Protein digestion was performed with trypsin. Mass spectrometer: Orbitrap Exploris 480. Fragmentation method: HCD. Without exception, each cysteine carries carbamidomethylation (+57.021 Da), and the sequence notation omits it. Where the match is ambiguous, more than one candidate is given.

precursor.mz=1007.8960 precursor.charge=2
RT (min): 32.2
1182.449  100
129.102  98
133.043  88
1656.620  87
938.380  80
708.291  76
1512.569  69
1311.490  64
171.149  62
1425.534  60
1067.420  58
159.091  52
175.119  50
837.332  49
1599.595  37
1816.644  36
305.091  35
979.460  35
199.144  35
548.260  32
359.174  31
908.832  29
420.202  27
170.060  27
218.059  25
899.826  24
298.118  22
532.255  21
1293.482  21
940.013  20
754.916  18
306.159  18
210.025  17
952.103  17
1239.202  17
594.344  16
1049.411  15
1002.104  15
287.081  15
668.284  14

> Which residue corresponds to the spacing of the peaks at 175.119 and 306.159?
The gap comes to 131.040. The residue that fits is methionine (M), residue mass 131.040.

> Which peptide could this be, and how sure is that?
VVCGSSNEDETECQNMR
Posterior probability: 99%

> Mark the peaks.
y9: 1182.449
imm(C(cam)): 133.043
y14: 1656.620
y7: 938.380
y5: 708.291
y12: 1512.569
y10: 1311.490
a2: 171.149
y11: 1425.534
y8: 1067.420
y1: 175.119
y6: 837.332
y13: 1599.595
y15: 1816.644
int CGS: 305.091
b2: 199.144
y4: 548.260
b3: 359.174
y15++: 908.832
y3: 420.202
int CG: 218.059
y15-H2O++: 899.826
y10-H2O: 1293.482
y2: 306.159
y8-H2O: 1049.411
int CGS-H2O: 287.081

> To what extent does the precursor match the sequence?
The m/z calculates to 1007.8986, so the error is -2.6 ppm.

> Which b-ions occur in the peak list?
b2 and b3.